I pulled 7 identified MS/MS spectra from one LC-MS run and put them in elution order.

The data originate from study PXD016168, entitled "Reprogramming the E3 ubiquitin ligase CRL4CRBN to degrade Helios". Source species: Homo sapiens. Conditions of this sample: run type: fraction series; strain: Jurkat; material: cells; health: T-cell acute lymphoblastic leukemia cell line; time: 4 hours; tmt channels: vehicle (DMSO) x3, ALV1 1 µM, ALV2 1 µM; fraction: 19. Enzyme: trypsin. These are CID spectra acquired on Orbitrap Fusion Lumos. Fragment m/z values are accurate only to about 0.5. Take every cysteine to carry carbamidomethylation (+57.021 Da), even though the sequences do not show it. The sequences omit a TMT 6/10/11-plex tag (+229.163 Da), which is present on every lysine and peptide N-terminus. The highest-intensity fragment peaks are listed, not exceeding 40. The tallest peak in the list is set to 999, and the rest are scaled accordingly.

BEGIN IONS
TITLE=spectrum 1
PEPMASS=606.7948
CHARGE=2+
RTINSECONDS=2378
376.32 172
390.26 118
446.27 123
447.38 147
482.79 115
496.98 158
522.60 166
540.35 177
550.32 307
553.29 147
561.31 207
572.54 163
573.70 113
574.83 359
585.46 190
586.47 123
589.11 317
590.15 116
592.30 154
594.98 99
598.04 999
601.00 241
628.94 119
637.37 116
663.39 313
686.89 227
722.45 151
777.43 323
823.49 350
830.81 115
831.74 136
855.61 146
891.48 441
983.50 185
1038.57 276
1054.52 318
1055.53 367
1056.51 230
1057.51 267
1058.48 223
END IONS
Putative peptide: CCLNNFR, probability 99%
Explained intensity: 35% | Stretches of unproven order: C2-N4
Assignments: 823.49: y(6), 390.26: b(1) +C, 777.43: b(4) +CLN, 891.48: b(5) +N, 1038.57: b(6) +F, 550.32: y(4) or b(2), 663.39: y(5) or b(3), 598.04: prec-H2O++

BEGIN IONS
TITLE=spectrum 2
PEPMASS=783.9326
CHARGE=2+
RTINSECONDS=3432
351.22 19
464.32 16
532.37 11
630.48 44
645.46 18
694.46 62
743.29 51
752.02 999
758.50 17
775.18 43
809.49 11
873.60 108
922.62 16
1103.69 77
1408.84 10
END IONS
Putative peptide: STNILDNM[+15.9949]GK, probability 90%
Explained intensity: 18% | Stretches of unproven order: S1-N3, N7-K10
Assignments: 694.46: y(4), 809.49: y(5) +D, 532.37: b(3) +STN, 645.46: b(4) +I, 758.50: b(5) +L, 873.60: b(6) +D, 775.18: prec-H2O++

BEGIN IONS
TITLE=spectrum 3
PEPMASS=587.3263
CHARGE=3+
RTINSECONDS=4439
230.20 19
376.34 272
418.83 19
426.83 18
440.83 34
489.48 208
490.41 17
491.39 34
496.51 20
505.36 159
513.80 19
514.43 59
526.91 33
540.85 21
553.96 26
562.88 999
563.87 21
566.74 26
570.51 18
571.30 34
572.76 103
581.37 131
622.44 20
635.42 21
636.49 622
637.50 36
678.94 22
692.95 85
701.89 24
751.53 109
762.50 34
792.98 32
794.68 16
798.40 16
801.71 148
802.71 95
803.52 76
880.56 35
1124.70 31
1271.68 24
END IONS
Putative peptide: RETYTEDFIK, probability 99%
Explained intensity: 78% | Stretches of unproven order: R1-T3, T5-E6
Assignments: 376.34: y(1) +K, 489.48: y(2) +I, 636.49: y(3) +F, 751.53: y(4) +D, 491.39: y(6)++ +TE, 572.76: y(7)++ +Y, 505.36: b(6)++, 1124.70: b(7) +D, 562.88: b(7)++, 1271.68: b(8) +F, 692.95: b(9)++ +I, 678.94: y(9)-H2O++, 762.50: b(4)-NH3, 553.96: b(7)-H2O++, 581.37: prec-H2O+++, 490.41: y(2) 13C, 637.50: y(3) 13C

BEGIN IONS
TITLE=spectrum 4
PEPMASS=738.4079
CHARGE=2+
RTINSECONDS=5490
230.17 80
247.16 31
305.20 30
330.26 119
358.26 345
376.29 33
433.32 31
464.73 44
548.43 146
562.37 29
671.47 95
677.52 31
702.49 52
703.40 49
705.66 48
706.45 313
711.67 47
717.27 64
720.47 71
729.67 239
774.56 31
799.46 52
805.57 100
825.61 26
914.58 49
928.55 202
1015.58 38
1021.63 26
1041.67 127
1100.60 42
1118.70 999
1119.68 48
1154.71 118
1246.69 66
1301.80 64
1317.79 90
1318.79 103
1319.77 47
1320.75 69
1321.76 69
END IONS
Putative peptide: QPSEQELLFR, probability 99%
Explained intensity: 65% | Stretches of unproven order: S3-E4
Assignments: 548.43: y(4), 677.52: y(5) +E, 805.57: y(6) +Q, 1021.63: y(8) +SE, 1118.70: y(9) +P, 358.26: b(1) +Q, 671.47: b(4) +PSE, 799.46: b(5) +Q, 928.55: b(6) +E, 1041.67: b(7) +L, 1154.71: b(8) +L, 1301.80: b(9) +F, 305.20: y(2)-NH3, 1100.60: y(9)-H2O, 330.26: a(1), 729.67: prec-H2O++, 1119.68: y(9) 13C

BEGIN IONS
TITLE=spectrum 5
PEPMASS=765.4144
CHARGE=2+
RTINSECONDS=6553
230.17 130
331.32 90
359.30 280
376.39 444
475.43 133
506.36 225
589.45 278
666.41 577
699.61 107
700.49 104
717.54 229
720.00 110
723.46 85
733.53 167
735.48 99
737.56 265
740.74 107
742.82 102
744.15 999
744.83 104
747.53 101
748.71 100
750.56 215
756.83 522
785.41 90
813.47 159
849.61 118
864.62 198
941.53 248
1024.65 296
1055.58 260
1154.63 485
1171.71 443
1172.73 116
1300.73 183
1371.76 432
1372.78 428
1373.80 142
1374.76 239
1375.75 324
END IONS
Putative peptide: EFCFQNVK, probability 99%
Explained intensity: 51% | Stretches of unproven order: none
Assignments: 376.39: y(1) +K, 475.43: y(2) +V, 589.45: y(3) +N, 717.54: y(4) +Q, 864.62: y(5) +F, 1024.65: y(6) +C, 1171.71: y(7) +F, 359.30: b(1) +E, 506.36: b(2) +F, 666.41: b(3) +C, 813.47: b(4) +F, 941.53: b(5) +Q, 1055.58: b(6) +N, 1154.63: b(7) +V, 331.32: a(1), 756.83: prec-H2O++, 1172.73: y(7) 13C

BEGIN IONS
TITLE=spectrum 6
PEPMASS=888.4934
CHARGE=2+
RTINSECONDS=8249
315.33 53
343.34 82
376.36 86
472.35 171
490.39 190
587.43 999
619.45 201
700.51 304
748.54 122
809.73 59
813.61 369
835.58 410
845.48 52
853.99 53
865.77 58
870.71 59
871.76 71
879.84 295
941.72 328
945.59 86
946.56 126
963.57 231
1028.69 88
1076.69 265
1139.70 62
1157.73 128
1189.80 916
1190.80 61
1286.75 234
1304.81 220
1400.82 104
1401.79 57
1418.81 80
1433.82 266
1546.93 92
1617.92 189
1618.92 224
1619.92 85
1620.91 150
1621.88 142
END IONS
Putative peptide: IEDLLQSEENK, probability 99%
Explained intensity: 83% | Stretches of unproven order: none
Assignments: 376.36: y(1) +K, 490.39: y(2) +N, 619.45: y(3) +E, 748.54: y(4) +E, 835.58: y(5) +S, 963.57: y(6) +Q, 1076.69: y(7) +L, 1189.80: y(8) +L, 1304.81: y(9) +D, 1433.82: y(10) +E, 343.34: b(1) +I, 472.35: b(2) +E, 587.43: b(3) +D, 700.51: b(4) +L, 813.61: b(5) +L, 941.72: b(6) +Q, 1028.69: b(7) +S, 1157.73: b(8) +E, 1286.75: b(9) +E, 1400.82: b(10) +N, 945.59: y(6)-H2O, 946.56: y(6)-NH3, 1139.70: b(8)-H2O, 315.33: a(1), 879.84: prec-H2O++, 1190.80: y(8) 13C, 1401.79: b(10) 13C

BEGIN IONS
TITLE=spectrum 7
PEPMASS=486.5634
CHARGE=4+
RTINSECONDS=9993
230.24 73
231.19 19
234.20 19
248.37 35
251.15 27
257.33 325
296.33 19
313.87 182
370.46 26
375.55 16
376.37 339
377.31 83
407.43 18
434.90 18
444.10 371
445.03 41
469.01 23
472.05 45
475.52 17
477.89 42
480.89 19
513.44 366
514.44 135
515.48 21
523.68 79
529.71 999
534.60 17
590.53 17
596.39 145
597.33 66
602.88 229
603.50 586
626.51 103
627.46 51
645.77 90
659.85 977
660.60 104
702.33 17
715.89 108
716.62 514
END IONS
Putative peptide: LKIEDFILHK, probability 99%
Explained intensity: 68% | Stretches of unproven order: L1-E4
Assignments: 376.37: y(1) +K, 513.44: y(2) +H, 257.33: y(2)++, 626.51: y(3) +L, 313.87: y(3)++, 370.46: y(4)++ +I, 444.10: y(5)++ +F, 472.05: b(4)++, 529.71: b(5)++ +D, 602.88: b(6)++ +F, 659.85: b(7)++ +I, 715.89: b(8)++ +L, 377.31: y(1) 13C, 514.44: y(2) 13C, 627.46: y(3) 13C